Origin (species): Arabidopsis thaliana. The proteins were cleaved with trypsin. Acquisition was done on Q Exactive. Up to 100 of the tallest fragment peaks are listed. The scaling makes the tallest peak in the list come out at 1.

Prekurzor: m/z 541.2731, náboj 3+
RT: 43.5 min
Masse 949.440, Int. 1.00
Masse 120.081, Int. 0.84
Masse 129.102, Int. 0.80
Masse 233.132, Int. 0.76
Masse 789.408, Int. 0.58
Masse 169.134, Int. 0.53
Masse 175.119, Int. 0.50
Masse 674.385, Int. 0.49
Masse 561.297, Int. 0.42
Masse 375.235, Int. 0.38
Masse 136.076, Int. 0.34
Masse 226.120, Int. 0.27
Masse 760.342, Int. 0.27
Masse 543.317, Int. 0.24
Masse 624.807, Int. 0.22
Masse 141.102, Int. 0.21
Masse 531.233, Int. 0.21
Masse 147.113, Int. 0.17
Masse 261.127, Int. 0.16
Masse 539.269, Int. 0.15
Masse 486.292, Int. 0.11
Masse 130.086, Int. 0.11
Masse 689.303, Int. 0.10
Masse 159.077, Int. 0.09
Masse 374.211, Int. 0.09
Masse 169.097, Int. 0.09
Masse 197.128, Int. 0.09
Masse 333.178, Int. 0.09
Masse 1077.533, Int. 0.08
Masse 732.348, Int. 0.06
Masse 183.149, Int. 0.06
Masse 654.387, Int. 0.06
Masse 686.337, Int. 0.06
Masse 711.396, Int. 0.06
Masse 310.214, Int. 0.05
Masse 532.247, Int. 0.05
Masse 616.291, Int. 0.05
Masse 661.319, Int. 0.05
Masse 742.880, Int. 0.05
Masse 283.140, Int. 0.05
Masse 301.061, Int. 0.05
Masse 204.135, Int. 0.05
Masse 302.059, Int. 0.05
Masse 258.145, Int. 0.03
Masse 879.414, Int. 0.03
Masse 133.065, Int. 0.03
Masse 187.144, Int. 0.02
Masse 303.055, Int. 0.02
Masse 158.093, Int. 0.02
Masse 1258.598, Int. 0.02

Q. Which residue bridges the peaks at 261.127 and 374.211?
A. The observed gap, 113.084, agrees with the residue mass of leucine or isoleucine (L/I), 113.084.

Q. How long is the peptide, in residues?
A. Number of residues: 13.

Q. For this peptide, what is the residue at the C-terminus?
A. R = arginine.

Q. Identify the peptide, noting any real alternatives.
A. M(ox)LIGNKC(cam)DLE(cam)SIR
Chance of being right: 90%

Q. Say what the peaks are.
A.
158.093  y1-17
175.119  y1
197.128  b2-64
233.132  a2
261.127  b2
310.214  b3-64
374.211  b3
375.235  y3
539.269  y8^2
561.297  y4
616.291  y10-17^2
624.807  y10^2
674.385  y5
789.408  y6
949.440  y7
1077.533  y8

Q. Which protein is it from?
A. Ras-related protein RABA5c (RABA5C, P28187), residues 121 to 133; number of other genes with the same peptide: 1.

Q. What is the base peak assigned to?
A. What appears at m/z 949.440 is y7, namely the last 7 residues (CDLESIR), charge 1+.

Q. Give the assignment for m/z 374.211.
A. What appears at m/z 374.211 is b3, namely the first 3 residues (MLI), charge 1+.